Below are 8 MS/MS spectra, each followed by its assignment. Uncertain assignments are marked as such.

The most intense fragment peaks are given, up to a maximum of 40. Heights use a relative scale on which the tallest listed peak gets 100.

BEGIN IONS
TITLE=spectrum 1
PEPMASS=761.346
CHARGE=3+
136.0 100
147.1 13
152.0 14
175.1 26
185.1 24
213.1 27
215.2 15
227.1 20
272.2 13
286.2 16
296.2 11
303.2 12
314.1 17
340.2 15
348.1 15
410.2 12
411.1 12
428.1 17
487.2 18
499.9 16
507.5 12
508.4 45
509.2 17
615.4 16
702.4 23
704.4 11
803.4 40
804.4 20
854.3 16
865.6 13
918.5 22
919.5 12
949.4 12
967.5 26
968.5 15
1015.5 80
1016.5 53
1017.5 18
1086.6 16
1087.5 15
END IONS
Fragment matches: nothing assigned
Best candidate: unassigned

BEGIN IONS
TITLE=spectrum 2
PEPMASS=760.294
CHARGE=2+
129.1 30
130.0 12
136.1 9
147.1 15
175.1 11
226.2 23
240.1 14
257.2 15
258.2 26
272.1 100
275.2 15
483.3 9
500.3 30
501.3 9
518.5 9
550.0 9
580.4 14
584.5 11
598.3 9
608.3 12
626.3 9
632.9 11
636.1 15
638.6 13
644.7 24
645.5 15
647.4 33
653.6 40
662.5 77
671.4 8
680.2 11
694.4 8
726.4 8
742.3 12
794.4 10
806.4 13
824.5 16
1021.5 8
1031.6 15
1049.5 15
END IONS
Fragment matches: 129.1 (y(1)-18) | 500.3 (y(4)) | 258.2 (y(2)-17) | 275.2 (y(2)) | 147.1 (y(1)) | 257.2 (y(2)-18) | 584.5 (y(10)-98(2+)) | 794.4 (b(6)) | 501.3 (y(4) isotope) | 483.3 (y(4)-17) | 550.0 (y(9)(2+)) | 726.4 (y(6))
Best candidate: SS(ph)S(ph)SERPEPQQK
Match confidence: 0.35
Also possible: S(ph)SS(ph)SERPEPQQK - 0.20; SSS(ph)S(ph)ERPEPQQK - 0.15; SS(ph)SS(ph)ERPEPQQK - 0.10
The site of the modification is ambiguous.

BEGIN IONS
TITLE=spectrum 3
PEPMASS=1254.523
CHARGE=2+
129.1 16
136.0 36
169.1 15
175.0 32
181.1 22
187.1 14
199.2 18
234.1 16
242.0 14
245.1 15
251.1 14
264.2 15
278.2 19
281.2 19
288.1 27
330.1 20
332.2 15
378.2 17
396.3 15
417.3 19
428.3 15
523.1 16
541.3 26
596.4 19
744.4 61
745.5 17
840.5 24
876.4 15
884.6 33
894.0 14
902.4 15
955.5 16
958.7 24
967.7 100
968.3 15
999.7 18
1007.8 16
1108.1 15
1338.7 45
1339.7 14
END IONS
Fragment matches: 744.4 (y(6)) | 1338.7 (y(12)-98) | 884.6 (y(8)-98) | 175.0 (y(1)) | 288.1 (y(2)) | 417.3 (y(3)) | 199.2 (b(2)-17) | 745.5 (y(6) isotope) | 1007.8 (y(17)(2+) or y(18)-98(2+)) | 396.3 (b(4)-98) | 968.3 (b(8)-17) | 876.4 (y(15)(2+))
Best candidate: SKT(ph)PPS(ph)NLSPIEDAS(ph)PTEELR
Match confidence: 0.25
Also possible: SKT(ph)PPSNLS(ph)PIEDAS(ph)PTEELR - 0.20; S(ph)KTPPSNLS(ph)PIEDAS(ph)PTEELR - 0.15; S(ph)KT(ph)PPSNLSPIEDAS(ph)PTEELR - 0.15
The site of the modification is ambiguous.

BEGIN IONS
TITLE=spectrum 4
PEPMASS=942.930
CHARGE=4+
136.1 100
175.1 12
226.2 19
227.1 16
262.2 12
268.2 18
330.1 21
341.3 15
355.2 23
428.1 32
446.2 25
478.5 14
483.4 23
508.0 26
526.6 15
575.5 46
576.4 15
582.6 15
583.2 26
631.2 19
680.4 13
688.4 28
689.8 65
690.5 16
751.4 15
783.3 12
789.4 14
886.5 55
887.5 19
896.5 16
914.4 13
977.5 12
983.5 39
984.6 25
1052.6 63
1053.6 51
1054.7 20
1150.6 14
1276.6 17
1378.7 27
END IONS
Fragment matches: nothing assigned
Best candidate: no confident match

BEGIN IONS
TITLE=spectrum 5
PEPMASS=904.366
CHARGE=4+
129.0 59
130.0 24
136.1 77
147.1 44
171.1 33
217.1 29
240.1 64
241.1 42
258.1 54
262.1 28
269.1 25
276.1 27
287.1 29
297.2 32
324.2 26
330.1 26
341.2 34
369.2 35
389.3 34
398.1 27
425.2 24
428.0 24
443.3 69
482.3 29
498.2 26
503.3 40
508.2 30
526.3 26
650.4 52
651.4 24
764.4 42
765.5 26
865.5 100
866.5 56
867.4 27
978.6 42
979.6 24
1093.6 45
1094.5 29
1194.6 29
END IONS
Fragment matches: nothing assigned
Best candidate: unassigned

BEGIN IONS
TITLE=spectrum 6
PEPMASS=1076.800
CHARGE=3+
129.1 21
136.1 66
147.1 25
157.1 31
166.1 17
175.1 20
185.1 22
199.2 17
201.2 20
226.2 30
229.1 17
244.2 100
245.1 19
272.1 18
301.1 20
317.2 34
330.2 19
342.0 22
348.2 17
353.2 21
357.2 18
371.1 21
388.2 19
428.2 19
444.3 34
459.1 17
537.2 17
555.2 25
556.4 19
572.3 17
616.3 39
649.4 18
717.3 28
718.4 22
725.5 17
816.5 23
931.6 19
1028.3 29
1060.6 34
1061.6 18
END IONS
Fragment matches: nothing assigned
Best candidate: no peptide assigned

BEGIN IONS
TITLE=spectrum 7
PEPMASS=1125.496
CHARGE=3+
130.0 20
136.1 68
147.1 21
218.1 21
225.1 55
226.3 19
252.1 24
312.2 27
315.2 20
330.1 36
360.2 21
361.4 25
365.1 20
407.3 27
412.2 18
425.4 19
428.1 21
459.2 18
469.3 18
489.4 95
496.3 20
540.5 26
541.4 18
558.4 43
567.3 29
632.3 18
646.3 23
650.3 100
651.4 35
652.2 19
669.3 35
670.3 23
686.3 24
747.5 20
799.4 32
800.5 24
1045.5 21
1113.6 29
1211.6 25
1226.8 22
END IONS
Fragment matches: nothing assigned
Best candidate: unidentified

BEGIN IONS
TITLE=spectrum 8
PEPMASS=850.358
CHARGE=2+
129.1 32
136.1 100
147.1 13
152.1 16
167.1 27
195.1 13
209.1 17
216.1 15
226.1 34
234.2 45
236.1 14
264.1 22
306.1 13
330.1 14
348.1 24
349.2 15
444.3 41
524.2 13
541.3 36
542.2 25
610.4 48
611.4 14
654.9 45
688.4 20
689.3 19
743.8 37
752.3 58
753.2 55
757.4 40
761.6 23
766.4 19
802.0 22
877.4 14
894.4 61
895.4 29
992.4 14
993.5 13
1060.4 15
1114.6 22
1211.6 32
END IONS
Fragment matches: 894.4 (b(10)-98) | 610.4 (y(6)-98) | 234.2 (y(2)) | 444.3 (y(4)) | 226.1 (b(2)) | 129.1 (y(1)-18) | 895.4 (b(10)-98 isotope) | 766.4 (b(8)-98) | 209.1 (b(2)-17) | 1060.4 (y(10)) | 216.1 (y(2)-18) | 330.1 (y(3)-17) | 992.4 (b(10)) | 147.1 (y(1))
Best candidate: KPGNNEGS(ph)GAPS(ph)PLSK
Match confidence: 0.99
Monoisotopic mass: 1698.7015 Da; Taxon: Mus musculus

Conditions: In terms of species, the sample is from Mus musculus. Spectra were acquired on Orbitrap Fusion Lumos. Fragment masses are of low resolution, good to about 0.5 m/z.